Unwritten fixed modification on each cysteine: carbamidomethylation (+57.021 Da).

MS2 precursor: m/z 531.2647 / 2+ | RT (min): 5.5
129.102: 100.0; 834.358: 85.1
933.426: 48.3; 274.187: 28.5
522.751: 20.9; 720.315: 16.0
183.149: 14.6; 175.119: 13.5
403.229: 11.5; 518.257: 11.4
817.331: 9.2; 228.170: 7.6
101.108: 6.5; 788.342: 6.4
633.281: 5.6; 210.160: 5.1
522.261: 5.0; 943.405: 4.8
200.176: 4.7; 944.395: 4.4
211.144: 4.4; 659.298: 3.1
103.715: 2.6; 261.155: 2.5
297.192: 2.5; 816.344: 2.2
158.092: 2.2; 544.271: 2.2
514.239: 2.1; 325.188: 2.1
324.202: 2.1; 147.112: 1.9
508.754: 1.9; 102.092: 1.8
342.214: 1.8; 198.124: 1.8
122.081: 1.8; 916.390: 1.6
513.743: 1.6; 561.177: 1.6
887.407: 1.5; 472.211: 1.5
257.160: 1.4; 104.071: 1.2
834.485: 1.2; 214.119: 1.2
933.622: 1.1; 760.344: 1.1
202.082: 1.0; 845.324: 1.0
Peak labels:
- 175.12: y1
- 274.19: y2
- 403.23: y3
- 518.26: y4
- 633.28: y5
- 720.32: y6
- 834.36: y7
- 933.43: y8
- 228.17: b2
- 342.21: b3
- 544.27: b5
- 659.30: b6
- 788.34: b7
- 887.41: b8
- 158.09: y1-17
- 257.16: y2-17
- 816.34: y7-18
- 817.33: y7-17
- 210.16: b2-18
- 211.14: b2-17
- 324.20: b3-18
- 325.19: b3-17
- 101.11: a1
- 200.18: a2
- 760.34: a7
- 522.26: p-18^2
- 522.75: p-17^2
- 202.08: NS internal
- 214.12: VN internal
Ranking:
#1 KVNSDDEVR [very high, 99%]
Precursor error: -0.1 ppm
Share of listed intensity explained: 67%
Species: Marchantia polymorpha

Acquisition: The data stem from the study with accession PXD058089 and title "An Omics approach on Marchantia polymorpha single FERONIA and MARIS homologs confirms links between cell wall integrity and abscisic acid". In terms of species, the sample is from Marchantia polymorpha. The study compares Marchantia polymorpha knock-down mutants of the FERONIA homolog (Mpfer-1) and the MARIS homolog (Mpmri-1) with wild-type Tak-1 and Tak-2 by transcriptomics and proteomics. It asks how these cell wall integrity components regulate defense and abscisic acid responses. The sample: run type: fraction series; material: thallus with rhizoids; pooled conditions: Tak-1, Tak-2, Mpfer-1, Mpmri-1; extract: strong cation exchange fractionation; fraction: SCX fraction 6. Digested with trypsin. Fragmentation was carried out by HCD, with Q Exactive Plus as the instrument.